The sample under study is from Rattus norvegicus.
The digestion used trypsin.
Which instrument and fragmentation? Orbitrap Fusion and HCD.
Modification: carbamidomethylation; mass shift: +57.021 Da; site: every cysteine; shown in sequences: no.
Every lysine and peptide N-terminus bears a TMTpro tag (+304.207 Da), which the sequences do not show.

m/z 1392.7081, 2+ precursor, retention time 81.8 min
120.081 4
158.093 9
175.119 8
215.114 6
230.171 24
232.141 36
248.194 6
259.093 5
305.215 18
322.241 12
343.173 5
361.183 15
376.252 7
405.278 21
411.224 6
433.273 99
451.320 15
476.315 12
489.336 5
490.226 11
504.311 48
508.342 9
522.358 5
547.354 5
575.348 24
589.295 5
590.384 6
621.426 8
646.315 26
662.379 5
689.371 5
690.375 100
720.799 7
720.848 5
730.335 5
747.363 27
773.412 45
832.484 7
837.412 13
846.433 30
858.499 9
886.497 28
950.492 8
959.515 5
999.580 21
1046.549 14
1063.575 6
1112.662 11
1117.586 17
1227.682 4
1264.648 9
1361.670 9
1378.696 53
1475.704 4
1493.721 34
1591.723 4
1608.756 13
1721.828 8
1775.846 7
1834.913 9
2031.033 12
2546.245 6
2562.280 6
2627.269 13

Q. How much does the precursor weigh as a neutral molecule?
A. That works out to 2783.402 Da: (m/z − 1.00728) × 2.

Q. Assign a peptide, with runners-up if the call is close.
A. QAADM(+15.99)ILLDDNFASIVTGVEEGR (0.99)

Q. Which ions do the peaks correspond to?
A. 175.119 is y1, 232.141 is y2, 361.183 is y3, 490.226 is y4, 589.295 is y5, 646.315 is y6, 747.363 is y7, 846.433 is y8, 959.515 is y9, 1046.549 is y10, 1117.586 is y11, 1264.648 is y12, 1378.696 is y13, 1493.721 is y14, 1608.756 is y15, 1721.828 is y16, 1834.913 is y17, 433.273 is b1, 504.311 is b2, 575.348 is b3, 690.375 is b4, 837.412 is b5, 950.492 is b6, 1063.575 is b7, 158.093 is y1-17, 215.114 is y2-17, 343.173 is y3-18, 730.335 is y7-17, 1361.670 is y13-17, 1475.704 is y14-18, 1591.723 is y15-17, 2031.033 is y19-64, 773.412 is b5-64, 886.497 is b6-64, 999.580 is b7-64, 1112.662 is b8-64, 405.278 is a1, 476.315 is a2, 547.354 is a3, 662.379 is a4, 259.093 is int EE, 120.081 is imm(F), 305.215 is whole tag

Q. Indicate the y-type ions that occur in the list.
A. y1, y2, y3, y4, y5, y6, y7, y8, y9, y10, y11, y12, y13, y14, y15, y16 and y17.

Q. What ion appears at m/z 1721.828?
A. The identity of the m/z 1721.828 peak is y16: the last 16 residues (LDDNFASIVTGVEEGR), charge 1+.

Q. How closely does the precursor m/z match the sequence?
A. The theoretical value, m/z 1392.7059, yields a relative error of +1.6 ppm.